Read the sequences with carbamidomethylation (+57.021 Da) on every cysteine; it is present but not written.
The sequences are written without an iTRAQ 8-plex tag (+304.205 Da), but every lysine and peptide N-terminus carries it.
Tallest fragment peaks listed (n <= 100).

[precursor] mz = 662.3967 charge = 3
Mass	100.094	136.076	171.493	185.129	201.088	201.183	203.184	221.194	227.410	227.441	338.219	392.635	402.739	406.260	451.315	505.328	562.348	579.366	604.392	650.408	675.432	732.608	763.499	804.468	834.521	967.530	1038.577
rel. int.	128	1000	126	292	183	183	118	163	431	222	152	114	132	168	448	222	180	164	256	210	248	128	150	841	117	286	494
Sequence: TVVAEYAIALAQK, 99%
Modifications: only the fixed ones; Molecular formula: C77[13C]14H153N21[15N]2O25; Precursor error: -6.8 ppm; Matched intensity: 71%; Protein match: Superkiller complex protein 2 (SKIC2, A0A452EEJ2); Neutral mass: 1984.168 Da
Peak assignments: y1 = 451.32, y2 = 579.37, y3 = 650.41, y4 = 763.50, y5 = 834.52, b1 = 406.26, b2 = 505.33, b3 = 604.39, b4 = 675.43, b5 = 804.47, b6 = 967.53, b7 = 1038.58, y2-NH3 = 562.35, internal AI = 185.13, imm(Y) = 136.08

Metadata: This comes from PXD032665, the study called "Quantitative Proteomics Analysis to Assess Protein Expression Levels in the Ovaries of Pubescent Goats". The biological source of the sample is Capra hircus. Proteins were digested with trypsin. Instrument = Q Exactive HF.